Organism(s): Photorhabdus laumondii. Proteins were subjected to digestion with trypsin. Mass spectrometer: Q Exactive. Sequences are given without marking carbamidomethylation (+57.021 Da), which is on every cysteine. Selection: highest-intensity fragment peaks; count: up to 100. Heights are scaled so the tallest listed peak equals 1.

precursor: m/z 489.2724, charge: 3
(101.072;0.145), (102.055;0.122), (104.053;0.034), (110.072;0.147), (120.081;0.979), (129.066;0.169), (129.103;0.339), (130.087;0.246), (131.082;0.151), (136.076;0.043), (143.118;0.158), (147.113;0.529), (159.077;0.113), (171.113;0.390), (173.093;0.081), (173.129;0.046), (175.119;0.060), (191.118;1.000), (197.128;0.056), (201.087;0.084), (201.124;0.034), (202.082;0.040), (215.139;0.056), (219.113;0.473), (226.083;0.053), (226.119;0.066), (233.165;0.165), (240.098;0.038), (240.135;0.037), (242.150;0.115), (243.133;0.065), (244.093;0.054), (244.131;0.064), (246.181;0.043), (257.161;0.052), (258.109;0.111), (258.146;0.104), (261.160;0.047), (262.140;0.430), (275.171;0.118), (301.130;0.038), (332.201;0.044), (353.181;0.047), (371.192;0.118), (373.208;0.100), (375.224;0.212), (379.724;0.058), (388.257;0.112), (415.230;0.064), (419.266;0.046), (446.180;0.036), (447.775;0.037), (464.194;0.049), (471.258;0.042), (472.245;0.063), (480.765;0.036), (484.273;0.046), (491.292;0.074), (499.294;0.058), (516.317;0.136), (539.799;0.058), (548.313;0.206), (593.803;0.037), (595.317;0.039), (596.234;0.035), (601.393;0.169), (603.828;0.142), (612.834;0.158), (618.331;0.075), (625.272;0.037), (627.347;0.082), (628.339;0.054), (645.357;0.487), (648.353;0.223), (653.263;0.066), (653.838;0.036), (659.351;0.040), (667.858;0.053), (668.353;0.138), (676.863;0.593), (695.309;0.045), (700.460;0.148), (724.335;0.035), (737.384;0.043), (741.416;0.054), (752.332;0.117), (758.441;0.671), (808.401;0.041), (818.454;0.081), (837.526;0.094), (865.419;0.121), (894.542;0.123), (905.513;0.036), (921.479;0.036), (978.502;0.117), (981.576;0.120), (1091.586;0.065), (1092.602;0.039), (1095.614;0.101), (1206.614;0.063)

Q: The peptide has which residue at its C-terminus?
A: K = lysine.

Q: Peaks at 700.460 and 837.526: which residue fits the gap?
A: Gap 137.066: histidine (H), residue mass 137.059.

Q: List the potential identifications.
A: LGAENSGHVILLDK (confidence 99%)

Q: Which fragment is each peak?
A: internal GA-CO 101.072, immonium E 102.055, immonium H 110.072, internal GA 129.066, y1-H2O 129.103, y1-NH3 130.087, a2 143.118, y1 147.113, b2 171.113, internal AE-CO 173.093, internal AE 201.087, internal NS 202.082, internal EN-H2O 226.083, internal GAE-H2O 240.098, b3 242.150, internal EN 244.093, y2-H2O 244.131, internal GAE 258.109, y2 262.140, b4-H2O 353.181, b4 371.192, y3 375.224, y7++ 419.266, y8++ 447.775, y9++ 491.292, y10-NH3++ 539.799, y10++ 548.313, y5 601.393, y11-H2O++ 603.828, y11++ 612.834, y12++ 648.353, y13-H2O++ 667.858, y13-NH3++ 668.353, y13++ 676.863, y6 700.460, y7 837.526, b9 865.419, y8 894.542, b10 978.502, y9 981.576, b11 1091.586, b11 iso1 1092.602, y10 1095.614
Likely also present: AFIEQLQK, charge 2, m/z 488.78; its peaks: b2 219.113, y2 275.171, b3 332.201, y3 388.257, y4 516.317, y5 645.357, y6 758.441, y7 905.513